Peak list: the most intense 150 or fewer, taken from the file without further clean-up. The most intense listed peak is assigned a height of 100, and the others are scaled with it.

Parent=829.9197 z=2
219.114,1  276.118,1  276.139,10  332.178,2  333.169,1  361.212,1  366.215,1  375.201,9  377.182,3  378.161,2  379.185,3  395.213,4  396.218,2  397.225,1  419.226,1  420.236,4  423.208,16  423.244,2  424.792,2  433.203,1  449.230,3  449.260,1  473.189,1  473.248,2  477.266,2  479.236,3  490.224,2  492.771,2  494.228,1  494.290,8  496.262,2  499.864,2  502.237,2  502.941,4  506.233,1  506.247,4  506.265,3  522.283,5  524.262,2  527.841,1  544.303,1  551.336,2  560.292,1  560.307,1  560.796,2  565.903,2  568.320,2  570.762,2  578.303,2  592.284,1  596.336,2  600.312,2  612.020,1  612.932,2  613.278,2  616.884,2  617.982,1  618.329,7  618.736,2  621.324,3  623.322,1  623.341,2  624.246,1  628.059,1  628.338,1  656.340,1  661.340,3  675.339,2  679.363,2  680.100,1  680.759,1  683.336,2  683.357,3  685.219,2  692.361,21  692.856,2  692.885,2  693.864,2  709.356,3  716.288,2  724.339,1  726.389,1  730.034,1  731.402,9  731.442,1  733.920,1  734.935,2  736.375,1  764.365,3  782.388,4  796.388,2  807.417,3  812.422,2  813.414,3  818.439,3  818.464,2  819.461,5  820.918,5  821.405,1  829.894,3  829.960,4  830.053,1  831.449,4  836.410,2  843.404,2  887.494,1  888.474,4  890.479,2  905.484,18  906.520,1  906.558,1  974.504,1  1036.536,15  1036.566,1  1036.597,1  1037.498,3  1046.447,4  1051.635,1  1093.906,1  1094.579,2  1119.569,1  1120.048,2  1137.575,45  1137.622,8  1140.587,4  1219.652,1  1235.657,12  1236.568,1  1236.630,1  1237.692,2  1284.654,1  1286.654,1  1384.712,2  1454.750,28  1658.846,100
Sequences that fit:
1) GFAFVTMSSLKDAER (confidence 99%)
Mass error: +6.9 ppm; Explained intensity: 57%; Cleavages seen: 11 of 14; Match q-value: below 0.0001; Observed mass: 1657.825 Da; Order not fixed by the main ion series: G1-F2, A13-R15
Interpreted peaks: 375.201 -> y3, 490.224 -> y4, 618.329 -> y5, 731.402 -> y6, 818.439 -> y7, 905.484 -> y8, 1036.536 -> y9, 1137.575 -> y10, 1236.630 -> y11, 692.361 -> y12++, 1454.750 -> y13, 276.139 -> b3, 423.208 -> b4, 522.283 -> b5, 623.322 -> b6, 1284.654 -> b12, 600.312 -> y5-H2O, 1119.569 -> y10-H2O, 560.292 -> y10-H2O++, 683.357 -> y12-H2O++, 395.213 -> a4, 820.918 -> precursor-H2O++, 821.405 -> precursor-NH3++, 1658.846 -> precursor, 479.236 -> int. FVTM

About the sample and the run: organism=Arabidopsis thaliana. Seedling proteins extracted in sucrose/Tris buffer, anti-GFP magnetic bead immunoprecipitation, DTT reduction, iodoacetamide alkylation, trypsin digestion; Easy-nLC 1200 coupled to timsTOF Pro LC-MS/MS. Experimental condition: material: seedlings; time: 10 days; extract: anti-GFP immunoprecipitation. The digestion used trypsin. For these measurements the instrument was timsTOF Pro and fragmentation was done by CID.